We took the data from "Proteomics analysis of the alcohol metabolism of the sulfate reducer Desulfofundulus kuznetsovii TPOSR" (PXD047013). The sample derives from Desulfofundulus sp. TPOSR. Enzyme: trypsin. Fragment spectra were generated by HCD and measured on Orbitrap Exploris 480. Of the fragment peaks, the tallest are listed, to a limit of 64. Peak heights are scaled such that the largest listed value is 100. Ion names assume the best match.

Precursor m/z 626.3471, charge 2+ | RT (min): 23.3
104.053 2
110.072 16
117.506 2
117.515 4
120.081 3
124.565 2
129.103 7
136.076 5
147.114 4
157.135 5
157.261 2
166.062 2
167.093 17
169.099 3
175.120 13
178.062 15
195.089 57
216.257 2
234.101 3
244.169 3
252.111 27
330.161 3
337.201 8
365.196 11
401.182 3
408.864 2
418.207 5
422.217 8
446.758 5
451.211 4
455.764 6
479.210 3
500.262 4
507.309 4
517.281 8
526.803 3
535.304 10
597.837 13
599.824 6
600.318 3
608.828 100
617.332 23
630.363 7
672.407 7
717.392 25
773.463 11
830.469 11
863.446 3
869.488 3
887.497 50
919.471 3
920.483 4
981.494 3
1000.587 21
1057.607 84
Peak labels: 175.120 (y1+), 418.207 (y3+), 517.281 (y4+), 630.363 (y5+), 717.392 (y6+), 830.469 (y7+), 887.497 (y8+), 1000.587 (y9+), 1057.607 (y10+), 597.837 (y11++), 195.089 (b2+), 252.111 (b3+), 365.196 (b4+), 422.217 (b5+), 535.304 (b6+), 401.182 (y3-NH3+), 869.488 (y8-H2O+), 234.101 (b3-H2O+), 167.093 (a2+), 337.201 (a4+), 507.309 (a6+), 110.072 (H immonium)
Peptide call: GHGLGLSIVNER [favoured, 65%] or GHGLGLSLVNER [outside chance, 35%]
Observed mass: 1250.680 Da